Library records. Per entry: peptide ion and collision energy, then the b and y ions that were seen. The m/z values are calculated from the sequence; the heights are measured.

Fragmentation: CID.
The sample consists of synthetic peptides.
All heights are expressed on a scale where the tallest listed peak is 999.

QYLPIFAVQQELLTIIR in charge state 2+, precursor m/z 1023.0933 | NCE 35
292.129 ... 50 "b2",
401.287 ... 250 "y3",
405.213 ... 250 "b3",
493.306 ... 200 "y8^2",
502.266 ... 699 "b4",
557.335 ... 100 "y9^2",
606.869 ... 400 "y10^2",
615.350 ... 500 "b5",
642.388 ... 200 "y11^2",
715.922 ... 100 "y12^2",
728.503 ... 699 "y6",
762.419 ... 350 "b6",
820.990 ... 749 "y14^2",
833.456 ... 849 "b7",
857.545 ... 699 "y7",
877.532 ... 949 "y15^2",
932.524 ... 300 "b8",
959.064 ... 999 "y16^2",
985.604 ... 699 "y8",
1113.663 ... 549 "y9",
1188.641 ... 50 "b10",
1212.731 ... 500 "y10",
1283.768 ... 599 "y11",
1317.684 ... 150 "b11",
1430.837 ... 450 "y12",
1543.921 ... 200 "y13",
1640.973 ... 749 "y14",
1644.900 ... 50 "b14",
1871.068 ... 100 "b16"

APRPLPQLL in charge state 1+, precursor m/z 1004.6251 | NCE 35
325.198 ... 69 "b3",
422.251 ... 14 "b4",
470.297 ... 402 "y4",
535.335 ... 97 "b5",
583.381 ... 14 "y5",
632.388 ... 42 "b6",
680.434 ... 180 "y6",
760.446 ... 430 "b7",
836.535 ... 846 "y7",
873.531 ... 999 "b8",
933.588 ... 55 "y8"

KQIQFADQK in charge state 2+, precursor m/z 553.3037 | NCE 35
257.161 ... 190 "b2",
275.171 ... 330 "y2",
368.685 ... 10 "y6^2",
370.245 ... 50 "b3",
390.198 ... 50 "y3",
461.235 ... 60 "y4",
480.251 ... 90 "b8^2",
489.256 ... 30 "y8^2",
498.303 ... 20 "b4",
608.304 ... 110 "y5",
645.372 ... 30 "b5",
716.409 ... 50 "b6",
736.362 ... 90 "y6",
831.436 ... 999 "b7",
849.446 ... 260 "y7",
959.495 ... 80 "b8",
977.505 ... 290 "y8"

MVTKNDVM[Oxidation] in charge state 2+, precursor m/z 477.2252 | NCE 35
166.053 ... 180 "y1",
231.116 ... 290 "b2",
265.122 ... 40 "y2",
332.164 ... 40 "b3",
362.171 ... 10 "y6^2",
394.702 ... 10 "b7^2",
411.705 ... 30 "y7^2",
460.259 ... 20 "b4",
494.192 ... 20 "y4",
622.286 ... 70 "y5",
689.329 ... 50 "b6",
723.334 ... 999 "y6",
788.397 ... 440 "b7",
822.403 ... 80 "y7"

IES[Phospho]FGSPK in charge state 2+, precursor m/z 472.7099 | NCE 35
147.113 ... 80 "y1",
243.134 ... 480 "b2",
244.166 ... 280 "y2",
268.147 ... 10 "y5^2",
331.198 ... 130 "y3",
351.647 ... 20 "y6^2",
388.219 ... 250 "y4",
410.132 ... 140 "b3",
416.168 ... 659 "y7^2",
535.287 ... 140 "y5",
557.201 ... 40 "b4",
614.222 ... 60 "b5",
701.254 ... 50 "b6",
702.286 ... 999 "y6",
798.307 ... 70 "b7",
831.328 ... 220 "y7"

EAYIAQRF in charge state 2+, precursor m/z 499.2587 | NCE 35
166.086 ... 30 "y1",
201.087 ... 30 "b2",
317.687 ... 50 "y5^2",
322.187 ... 200 "y2",
364.150 ... 80 "b3",
399.219 ... 150 "y6^2",
416.719 ... 70 "b7^2",
450.246 ... 320 "y3",
477.234 ... 100 "b4",
521.283 ... 999 "y4",
548.271 ... 40 "b5",
634.367 ... 210 "y5",
676.330 ... 10 "b6",
797.430 ... 90 "y6",
832.431 ... 30 "b7"

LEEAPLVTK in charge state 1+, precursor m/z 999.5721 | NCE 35
347.229 ... 70 "y3",
372.177 ... 30 "b3",
443.214 ... 80 "b4",
460.313 ... 20 "y4",
540.266 ... 50 "b5",
557.366 ... 999 "y5",
628.403 ... 450 "y6",
653.350 ... 210 "b6",
752.419 ... 500 "b7",
757.445 ... 340 "y7",
853.467 ... 190 "b8",
886.488 ... 30 "y8"

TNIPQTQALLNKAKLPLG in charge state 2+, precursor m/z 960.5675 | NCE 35
286.176 ... 50 "y3",
329.182 ... 10 "b3",
399.260 ... 50 "y4",
527.355 ... 50 "y5",
554.293 ... 30 "b5",
598.392 ... 40 "y6",
655.341 ... 10 "b6",
697.394 ... 50 "b13^2",
726.487 ... 40 "y7",
747.954 ... 20 "y14^2",
761.441 ... 90 "b14^2",
783.400 ... 30 "b7",
796.480 ... 519 "y15^2",
817.983 ... 999 "b15^2",
840.530 ... 90 "y8",
853.022 ... 110 "y16^2",
854.437 ... 60 "b8",
866.509 ... 70 "b16^2",
910.044 ... 20 "y17^2",
923.051 ... 170 "b17^2",
953.614 ... 20 "y9",
967.521 ... 20 "b9",
1066.698 ... 40 "y10",
1080.605 ... 50 "b10",
1137.735 ... 30 "y11",
1194.648 ... 40 "b11",
1265.794 ... 20 "y12",
1322.743 ... 20 "b12",
1366.842 ... 30 "y13",
1393.780 ... 60 "b13",
1521.875 ... 110 "b14",
1591.953 ... 90 "y15",
1634.959 ... 190 "b15"

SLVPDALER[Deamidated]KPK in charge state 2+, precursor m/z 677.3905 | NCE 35
201.123 ... 40 "b2",
244.166 ... 30 "y2",
300.192 ... 70 "b3",
372.261 ... 180 "y3",
397.245 ... 10 "b4",
421.758 ... 30 "y7^2",
527.798 ... 999 "y9^2",
529.346 ... 50 "y4",
555.811 ... 50 "b10^2",
577.332 ... 200 "y10^2",
583.309 ... 10 "b6",
658.388 ... 40 "y5",
696.393 ... 10 "b7",
771.472 ... 40 "y6",
825.435 ... 50 "b8",
842.509 ... 60 "y7",
957.536 ... 20 "y8",
982.520 ... 10 "b9",
1054.589 ... 440 "y9",
1110.615 ... 40 "b10",
1153.658 ... 10 "y10"

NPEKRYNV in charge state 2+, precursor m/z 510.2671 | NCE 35
212.103 ... 50 "b2",
232.129 ... 30 "y2",
340.198 ... 20 "y5^2",
341.146 ... 80 "b3",
395.193 ... 80 "y3",
404.719 ... 130 "y6^2",
451.728 ... 320 "b7^2",
453.246 ... 999 "y7^2",
469.241 ... 30 "b4",
551.294 ... 130 "y4",
625.342 ... 30 "b5",
679.389 ... 310 "y5",
788.405 ... 30 "b6",
808.431 ... 90 "y6"

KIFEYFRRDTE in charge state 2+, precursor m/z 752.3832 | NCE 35
493.738 ... 30 "y7^2",
518.297 ... 20 "b4",
520.236 ... 40 "y4",
570.819 ... 90 "b8^2",
628.333 ... 999 "b9^2",
631.794 ... 50 "y9^2",
678.857 ... 70 "b10^2",
681.361 ... 10 "b5",
688.336 ... 230 "y10^2",
984.530 ... 30 "b7",
986.469 ... 50 "y7"

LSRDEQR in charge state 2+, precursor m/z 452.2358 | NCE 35
175.119 ... 143 "y1",
201.123 ... 41 "b2",
274.127 ... 10 "y4^2",
303.178 ... 999 "y2",
352.178 ... 61 "y5^2",
357.224 ... 82 "b3",
395.694 ... 82 "y6^2",
432.220 ... 387 "y3",
472.251 ... 428 "b4",
547.247 ... 133 "y4",
601.294 ... 887 "b5",
729.353 ... 204 "b6"

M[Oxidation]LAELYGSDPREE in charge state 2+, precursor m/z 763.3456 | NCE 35
261.127 ... 60 "b2",
332.164 ... 60 "b3",
395.172 ... 60 "y7^2",
433.204 ... 20 "y3",
461.206 ... 70 "b4",
530.257 ... 999 "y4",
574.291 ... 180 "b5",
625.298 ... 20 "b11^2",
633.286 ... 40 "y11^2",
645.284 ... 170 "y5",
689.819 ... 170 "b12^2",
732.316 ... 180 "y6",
737.354 ... 470 "b6",
789.337 ... 599 "y7",
794.375 ... 60 "b7",
881.407 ... 130 "b8",
952.401 ... 450 "y8",
996.434 ... 599 "b9",
1065.485 ... 160 "y9",
1093.487 ... 20 "b10",
1194.527 ... 160 "y10",
1249.588 ... 30 "b11",
1265.564 ... 90 "y11"

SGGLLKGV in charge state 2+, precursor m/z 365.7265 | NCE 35
118.086 ... 30 "y1",
145.061 ... 190 "b2",
175.108 ... 90 "y2",
202.082 ... 130 "b3",
293.700 ... 40 "y6^2",
303.203 ... 200 "y3",
307.187 ... 20 "b7^2",
315.166 ... 460 "b4",
322.211 ... 30 "y7^2",
416.287 ... 999 "y4",
428.250 ... 160 "b5",
529.371 ... 120 "y5",
556.345 ... 80 "b6",
586.392 ... 509 "y6",
613.367 ... 80 "b7",
643.414 ... 70 "y7"